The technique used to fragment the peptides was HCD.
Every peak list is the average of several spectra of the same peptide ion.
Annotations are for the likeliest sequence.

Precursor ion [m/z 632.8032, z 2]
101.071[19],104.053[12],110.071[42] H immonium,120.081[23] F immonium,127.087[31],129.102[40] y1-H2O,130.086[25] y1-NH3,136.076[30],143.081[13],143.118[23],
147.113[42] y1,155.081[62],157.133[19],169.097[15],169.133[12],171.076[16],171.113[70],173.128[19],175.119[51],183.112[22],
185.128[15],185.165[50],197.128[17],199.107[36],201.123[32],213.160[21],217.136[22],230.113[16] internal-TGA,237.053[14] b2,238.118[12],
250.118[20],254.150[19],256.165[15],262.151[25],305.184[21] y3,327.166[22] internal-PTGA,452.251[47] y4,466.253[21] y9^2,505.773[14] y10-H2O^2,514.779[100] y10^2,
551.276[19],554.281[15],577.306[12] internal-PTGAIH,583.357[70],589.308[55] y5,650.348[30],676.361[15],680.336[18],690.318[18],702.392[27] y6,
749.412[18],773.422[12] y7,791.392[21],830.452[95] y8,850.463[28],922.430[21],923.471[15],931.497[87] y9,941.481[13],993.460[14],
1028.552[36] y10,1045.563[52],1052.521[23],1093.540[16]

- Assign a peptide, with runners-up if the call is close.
  TC[+31.9898]PTGAIHFGTK (prob. 0.99)

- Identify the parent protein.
  Formate dehydrogenase, nitrate-inducible, iron-sulfur subunit (fdnH, P0AAJ3), residues 178 to 189 (not unique: other genes encoding it, 1).

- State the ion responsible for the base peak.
  The identity of the m/z 514.779 peak is y10^2: the last 10 residues (PTGAIHFGTK), charge 2+.